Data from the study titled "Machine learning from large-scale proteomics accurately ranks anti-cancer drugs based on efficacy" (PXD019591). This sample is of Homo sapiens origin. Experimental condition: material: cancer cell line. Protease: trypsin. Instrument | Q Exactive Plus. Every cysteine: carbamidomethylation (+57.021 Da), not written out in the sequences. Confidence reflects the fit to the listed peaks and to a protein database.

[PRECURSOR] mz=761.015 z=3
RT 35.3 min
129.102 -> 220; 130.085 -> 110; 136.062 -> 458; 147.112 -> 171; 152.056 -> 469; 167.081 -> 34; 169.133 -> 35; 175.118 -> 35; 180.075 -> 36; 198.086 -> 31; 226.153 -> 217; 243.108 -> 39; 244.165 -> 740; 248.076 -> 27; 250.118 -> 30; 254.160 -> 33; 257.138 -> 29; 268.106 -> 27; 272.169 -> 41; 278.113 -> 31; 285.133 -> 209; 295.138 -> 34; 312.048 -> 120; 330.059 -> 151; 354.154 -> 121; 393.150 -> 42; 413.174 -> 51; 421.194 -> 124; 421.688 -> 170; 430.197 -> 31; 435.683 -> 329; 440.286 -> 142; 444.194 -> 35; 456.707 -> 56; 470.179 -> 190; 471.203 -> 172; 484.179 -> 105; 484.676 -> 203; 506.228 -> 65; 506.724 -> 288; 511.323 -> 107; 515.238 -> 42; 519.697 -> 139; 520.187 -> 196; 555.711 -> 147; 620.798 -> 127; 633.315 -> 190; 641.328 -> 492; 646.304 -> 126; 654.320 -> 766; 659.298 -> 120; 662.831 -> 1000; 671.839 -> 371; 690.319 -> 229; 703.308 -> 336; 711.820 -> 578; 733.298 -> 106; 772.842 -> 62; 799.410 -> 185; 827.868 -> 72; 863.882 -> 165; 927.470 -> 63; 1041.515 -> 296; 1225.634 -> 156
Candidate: QS(+79.97)PFHGNHAAINQCQAPVPK
Confidence in the match: confident
Source protein: Protein FAM117B (FAM117B, Q6P1L5) | Protein positions: 306-325 | Protein's organism: Homo sapiens | Order not fixed by the main ion series: Q1-A9, A10-I11, C14-Q15, P17-V18
Peak assignments: 147.11 y1; 244.17 y2; 440.29 y4; 511.32 y5; 799.41 y7; 927.47 y8; 1041.52 y9; 1225.63 y11; 129.10 y1-H2O; 130.09 y1-NH3; 226.15 y2-H2O; 198.09 b2-H3PO4; 295.14 b3-H3PO4; 444.19 b8-H3PO4^2; 484.18 b8-H2O^2; 484.68 b8-NH3^2; 519.70 b9-H2O^2; 520.19 b9-NH3^2; 515.24 b10-H3PO4^2; 555.71 b10-NH3^2; 733.30 b13-NH3^2; 772.84 b14-H3PO4^2